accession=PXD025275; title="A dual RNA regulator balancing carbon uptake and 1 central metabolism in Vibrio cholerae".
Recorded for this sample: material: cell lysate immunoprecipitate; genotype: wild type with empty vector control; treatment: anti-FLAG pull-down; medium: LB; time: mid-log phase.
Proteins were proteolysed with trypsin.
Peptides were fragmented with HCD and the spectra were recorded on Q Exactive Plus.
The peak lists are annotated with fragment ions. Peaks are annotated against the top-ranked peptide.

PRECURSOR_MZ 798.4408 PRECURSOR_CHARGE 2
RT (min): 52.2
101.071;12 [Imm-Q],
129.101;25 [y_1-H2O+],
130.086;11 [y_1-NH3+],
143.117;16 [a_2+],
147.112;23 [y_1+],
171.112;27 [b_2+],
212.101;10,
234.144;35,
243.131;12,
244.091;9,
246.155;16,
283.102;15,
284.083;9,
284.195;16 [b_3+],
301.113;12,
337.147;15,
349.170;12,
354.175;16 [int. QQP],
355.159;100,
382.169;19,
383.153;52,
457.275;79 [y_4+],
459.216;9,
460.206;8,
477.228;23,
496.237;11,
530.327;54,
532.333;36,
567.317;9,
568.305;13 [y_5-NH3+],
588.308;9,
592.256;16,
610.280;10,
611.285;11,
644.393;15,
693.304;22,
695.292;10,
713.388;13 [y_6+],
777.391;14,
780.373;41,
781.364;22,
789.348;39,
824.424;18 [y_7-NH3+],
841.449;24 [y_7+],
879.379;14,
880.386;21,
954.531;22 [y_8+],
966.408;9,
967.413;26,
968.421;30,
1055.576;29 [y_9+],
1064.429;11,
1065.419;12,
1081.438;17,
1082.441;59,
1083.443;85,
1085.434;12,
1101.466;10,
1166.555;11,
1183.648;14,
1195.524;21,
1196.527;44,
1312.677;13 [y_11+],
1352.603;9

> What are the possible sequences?
AVIEQTIQQQPNVK, very high, 99%

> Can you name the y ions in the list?
y1, y4, y6, y7, y8, y9 and y11.